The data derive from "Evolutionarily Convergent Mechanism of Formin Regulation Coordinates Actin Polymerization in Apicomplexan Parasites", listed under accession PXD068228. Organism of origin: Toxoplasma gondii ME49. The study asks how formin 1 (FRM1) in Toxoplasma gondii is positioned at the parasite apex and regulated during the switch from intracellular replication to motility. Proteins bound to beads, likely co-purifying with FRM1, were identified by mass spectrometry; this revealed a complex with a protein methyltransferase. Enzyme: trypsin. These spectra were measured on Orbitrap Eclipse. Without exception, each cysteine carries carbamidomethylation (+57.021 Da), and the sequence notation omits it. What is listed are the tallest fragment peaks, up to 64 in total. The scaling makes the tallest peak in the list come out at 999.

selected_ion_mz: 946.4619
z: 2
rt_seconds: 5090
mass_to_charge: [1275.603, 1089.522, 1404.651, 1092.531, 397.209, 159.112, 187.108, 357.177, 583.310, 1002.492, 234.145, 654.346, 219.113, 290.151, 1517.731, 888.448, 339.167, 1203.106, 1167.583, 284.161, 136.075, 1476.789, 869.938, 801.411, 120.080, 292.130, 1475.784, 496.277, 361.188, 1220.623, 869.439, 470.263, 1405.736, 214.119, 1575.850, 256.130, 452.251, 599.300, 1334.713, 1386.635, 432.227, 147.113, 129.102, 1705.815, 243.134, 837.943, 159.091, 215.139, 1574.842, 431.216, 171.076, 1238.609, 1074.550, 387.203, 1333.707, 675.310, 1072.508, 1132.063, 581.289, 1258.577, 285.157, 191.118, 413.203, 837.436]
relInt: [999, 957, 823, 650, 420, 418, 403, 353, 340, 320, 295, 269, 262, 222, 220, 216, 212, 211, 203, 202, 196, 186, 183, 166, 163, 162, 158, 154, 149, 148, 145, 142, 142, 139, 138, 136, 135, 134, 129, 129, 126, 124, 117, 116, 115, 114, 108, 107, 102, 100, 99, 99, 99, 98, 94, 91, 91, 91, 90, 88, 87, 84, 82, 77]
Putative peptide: SVSTLEWSNSFASVYSK
How sure: high, 99%
Also possible: nothing close
PTMs: none
Chemical formula: C85H126N20O29
Error: +4.9 ppm
Matched intensity: 61%
Protein: Pre-mRNA processing splicing factor PRP8 (PRP8, A0A125YYU2)
Protein positions: 1366-1382
Protein's organism: Toxoplasma gondii
Observed mass: 1890.909 Da
Order taken from the database: S1-V2, S3-T4
Fragment ions: 1275.603 y11 | 1089.522 y10 | 1404.651 y12 | 397.209 y3 | 159.112 a2 | 187.108 b2 | 357.177 b4-H2O | 583.310 y5 | 1002.492 y9 | 234.145 y2 | 654.346 y6 | 1517.731 y13 | 888.448 y8 | 136.075 imm Y | 801.411 y7 | 120.080 imm F | 496.277 y4 | 470.263 b5-H2O | 256.130 b3-H2O | 599.300 b6-H2O | 1386.635 y12-H2O | 147.113 y1 | 129.102 y1-H2O | 1705.815 y15 | 243.134 internal LE | 159.091 imm W | 215.139 internal TL | 431.216 internal STLE | 1258.577 y11-NH3
Probable co-eluting peptide: FAAAAAADSADEAVVAALKPASSSGSSLSGR [z=3] - 219.113 b2 | 290.151 b3 | 361.188 b4 | 432.227 b5 | 1092.531 y12 | 1220.623 y13 | 1333.707 y14 | 1475.784 y16 | 1574.842 y17